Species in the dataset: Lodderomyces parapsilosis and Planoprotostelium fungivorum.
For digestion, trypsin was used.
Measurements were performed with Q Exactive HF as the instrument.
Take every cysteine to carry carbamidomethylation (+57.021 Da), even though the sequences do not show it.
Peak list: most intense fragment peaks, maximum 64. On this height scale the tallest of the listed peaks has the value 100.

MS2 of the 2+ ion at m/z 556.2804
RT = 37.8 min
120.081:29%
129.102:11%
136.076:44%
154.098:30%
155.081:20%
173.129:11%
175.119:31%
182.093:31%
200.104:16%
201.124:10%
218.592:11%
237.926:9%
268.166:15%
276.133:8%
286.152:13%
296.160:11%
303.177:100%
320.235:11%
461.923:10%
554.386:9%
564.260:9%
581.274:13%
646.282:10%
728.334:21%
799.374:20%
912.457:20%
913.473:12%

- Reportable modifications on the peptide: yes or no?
  None to report.

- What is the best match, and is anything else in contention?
  QAIAFYDQR (very high, 99%)

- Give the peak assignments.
  120.081,immonium F
136.076,immonium Y
175.119,y1
182.093,b2-H2O
200.104,b2
286.152,y2-NH3
296.160,b3-NH3
303.177,y2
581.274,y4
728.334,y5
799.374,y6
912.457,y7

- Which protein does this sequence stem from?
  alpha-amylase (PROFUN_15021, A0A2P6MY01, Planoprotostelium fungivorum), residues 615 to 623; number of other genes with the same peptide: 1.

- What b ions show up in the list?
  b2.